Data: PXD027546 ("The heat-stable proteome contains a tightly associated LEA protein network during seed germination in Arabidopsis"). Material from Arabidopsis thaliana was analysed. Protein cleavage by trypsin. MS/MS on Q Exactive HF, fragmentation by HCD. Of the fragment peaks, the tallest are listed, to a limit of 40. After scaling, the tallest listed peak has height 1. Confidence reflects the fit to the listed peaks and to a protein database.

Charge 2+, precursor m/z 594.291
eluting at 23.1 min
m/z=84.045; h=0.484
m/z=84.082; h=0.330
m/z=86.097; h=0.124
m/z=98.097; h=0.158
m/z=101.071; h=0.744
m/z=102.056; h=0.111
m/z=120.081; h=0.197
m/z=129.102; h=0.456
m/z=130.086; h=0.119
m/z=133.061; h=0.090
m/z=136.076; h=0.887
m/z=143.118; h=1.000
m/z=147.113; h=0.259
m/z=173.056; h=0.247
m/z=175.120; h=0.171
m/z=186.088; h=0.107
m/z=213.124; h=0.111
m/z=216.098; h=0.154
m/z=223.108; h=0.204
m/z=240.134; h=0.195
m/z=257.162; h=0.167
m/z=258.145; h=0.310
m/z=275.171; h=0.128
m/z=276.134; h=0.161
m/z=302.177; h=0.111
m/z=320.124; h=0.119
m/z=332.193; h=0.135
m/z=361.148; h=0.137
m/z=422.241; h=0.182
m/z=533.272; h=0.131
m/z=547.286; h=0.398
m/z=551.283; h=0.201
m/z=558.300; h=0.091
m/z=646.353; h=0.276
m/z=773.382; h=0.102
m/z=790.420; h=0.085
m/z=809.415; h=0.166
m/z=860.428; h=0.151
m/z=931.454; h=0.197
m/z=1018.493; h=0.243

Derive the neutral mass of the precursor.
1186.567 Da [(m/z − 1.00728) × 2].

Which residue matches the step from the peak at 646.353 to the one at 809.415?
A residue mass of 163.063, that of tyrosine (Y), matches the observed gap of 163.062.

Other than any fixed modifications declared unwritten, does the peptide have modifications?
No, none.

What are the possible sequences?
1) YSQYVGSANAK	0.99

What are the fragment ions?
y(1)	147.113
y(3)	332.193
y(6)	547.286
y(7)	646.353
y(8)	809.415
y(1)-H2O	129.102
y(1)-NH3	130.086
b(3)-H2O	361.148
a(2)	223.108
internal GSA	216.098
imm Q-NH3	84.045
imm K-NH3	84.082
imm Q	101.071
imm Y	136.076

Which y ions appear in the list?
y1, y3, y6, y7 and y8.

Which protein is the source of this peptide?
Bifunctional inhibitor/lipid-transfer protein/seed storage 2S albumin superfamily protein (MXA21.17, Q9FF39), residues 80 to 90 (other genes whose proteins hold it: 1).

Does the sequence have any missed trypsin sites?
Count: 0.

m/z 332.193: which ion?
Ion: y(3). m/z: 332.193. Corresponds to the last 3 residues (NAK), charge 1+.